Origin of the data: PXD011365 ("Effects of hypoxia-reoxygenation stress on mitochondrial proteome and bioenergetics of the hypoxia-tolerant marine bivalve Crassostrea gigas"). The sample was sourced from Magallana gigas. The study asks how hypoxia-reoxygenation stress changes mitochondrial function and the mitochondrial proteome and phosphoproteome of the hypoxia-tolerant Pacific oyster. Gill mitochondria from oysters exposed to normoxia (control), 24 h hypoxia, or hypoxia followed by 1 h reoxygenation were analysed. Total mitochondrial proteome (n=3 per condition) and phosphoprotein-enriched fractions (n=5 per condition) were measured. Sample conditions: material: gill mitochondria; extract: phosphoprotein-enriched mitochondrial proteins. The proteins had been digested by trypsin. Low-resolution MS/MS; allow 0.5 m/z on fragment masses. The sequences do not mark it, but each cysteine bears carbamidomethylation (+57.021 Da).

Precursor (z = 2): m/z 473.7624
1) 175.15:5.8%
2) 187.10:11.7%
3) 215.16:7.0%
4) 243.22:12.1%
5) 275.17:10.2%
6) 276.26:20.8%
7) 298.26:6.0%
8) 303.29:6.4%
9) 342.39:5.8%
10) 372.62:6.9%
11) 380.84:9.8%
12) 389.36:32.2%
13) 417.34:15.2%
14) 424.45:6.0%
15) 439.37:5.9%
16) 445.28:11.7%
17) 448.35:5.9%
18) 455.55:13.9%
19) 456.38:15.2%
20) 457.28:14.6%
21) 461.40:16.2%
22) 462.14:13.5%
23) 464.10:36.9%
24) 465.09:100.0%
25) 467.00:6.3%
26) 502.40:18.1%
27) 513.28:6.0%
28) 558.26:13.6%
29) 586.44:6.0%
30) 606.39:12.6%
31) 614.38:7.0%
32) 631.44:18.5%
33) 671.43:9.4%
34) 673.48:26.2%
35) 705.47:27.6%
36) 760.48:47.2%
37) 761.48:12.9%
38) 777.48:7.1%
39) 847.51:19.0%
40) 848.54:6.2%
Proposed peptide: VSEELITR
Reliability: 0.99
Mods: none
Formula: C40H71N11O15
Monoisotopic mass: 945.5131 Da
Precursor mass error: -3.0 ppm
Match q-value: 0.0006
Measured neutral mass: 945.510 Da
Order not shown by the fragments: none
Annotation:
175.15  y1
187.10  b2
276.26  y2
298.26  b3-H2O
380.84  y6(2+)
389.36  y3
424.45  y7(2+)
445.28  b4
465.09  precursor-H2O(2+)
502.40  y4
558.26  b5
614.38  y5-NH3
631.44  y5
671.43  b6
760.48  y6
761.48  y6 M+1
847.51  y7
848.54  y7 M+1